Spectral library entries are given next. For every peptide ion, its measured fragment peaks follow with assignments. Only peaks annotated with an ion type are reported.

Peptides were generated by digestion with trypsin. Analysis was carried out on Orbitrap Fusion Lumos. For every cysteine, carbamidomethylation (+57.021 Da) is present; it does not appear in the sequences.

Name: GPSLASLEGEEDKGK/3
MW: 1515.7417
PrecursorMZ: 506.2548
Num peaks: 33
102.055 15 immonium E
127.086 50 a2
129.102 14 y1-18
155.081 25 b2
159.076 7 int AS
173.128 42 int SL-28
187.072 6 int EG
201.123 26 int SL
204.134 10 y2
224.102 15 b3-18
242.113 18 b3
254.150 18 int SLA-18
272.160 12 int SLA
332.228 19 y3
337.187 5 b4-18
447.256 12 y4
495.255 7 b6-18
576.297 21 y5
608.339 4 b7-18
638.319 5 y12^2+
687.328 5 y6-18
705.341 9 y6
744.349 8 y7-18
762.361 100 y7
873.392 34 y8-18
891.403 70 y8
1004.487 29 y9
1091.519 54 y10
1144.551 6 y11-18
1162.554 46 y11
1344.670 4 y13-18
1362.666 25 y13
1459.727 11 y14
Assignment confidence: confident, 99%